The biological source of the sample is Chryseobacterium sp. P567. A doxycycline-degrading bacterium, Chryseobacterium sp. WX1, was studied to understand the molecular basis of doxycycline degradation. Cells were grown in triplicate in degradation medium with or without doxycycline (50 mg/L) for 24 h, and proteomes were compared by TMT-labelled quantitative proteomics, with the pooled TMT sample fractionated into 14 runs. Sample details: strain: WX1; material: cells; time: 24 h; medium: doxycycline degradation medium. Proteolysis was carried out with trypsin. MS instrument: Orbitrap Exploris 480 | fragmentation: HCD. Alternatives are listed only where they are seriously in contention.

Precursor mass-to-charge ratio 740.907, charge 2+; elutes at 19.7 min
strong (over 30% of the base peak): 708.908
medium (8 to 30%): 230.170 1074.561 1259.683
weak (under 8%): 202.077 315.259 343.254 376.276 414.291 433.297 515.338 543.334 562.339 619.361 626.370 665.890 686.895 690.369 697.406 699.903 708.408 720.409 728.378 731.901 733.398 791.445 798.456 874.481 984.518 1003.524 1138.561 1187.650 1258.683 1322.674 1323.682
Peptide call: (+229.16)-IAEM(+15.99)ATGEGK(+229.16)
Estimated confidence: 99%
Mods: a TMT 6/10/11-plex tag on the N-terminus, oxidation on M4 and a TMT 6/10/11-plex tag on K10
Elemental formula: C57[13C]8H111N13[15N]2O21S
Calculated mass: 1479.8009 Da
Backbone bonds with an ion: 9 of 9
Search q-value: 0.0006
Observed mass: 1479.799 Da
Marked peaks:
mz,ion
230.170,whole tag
315.259,a1
343.254,b1
376.276,y1
414.291,b2
433.297,y2
515.338,a3
543.334,b3
562.339,y3
619.361,y4
626.370,b4-CH4SO
690.369,b4
697.406,b5-CH4SO
708.908,precursor-CH4SO²⁺
720.409,y5
731.901,precursor-H2O²⁺
791.445,y6
798.456,b6-CH4SO
874.481,y7-CH4SO
984.518,b8-CH4SO
1003.524,y8-CH4SO
1074.561,y9-CH4SO
1138.561,y9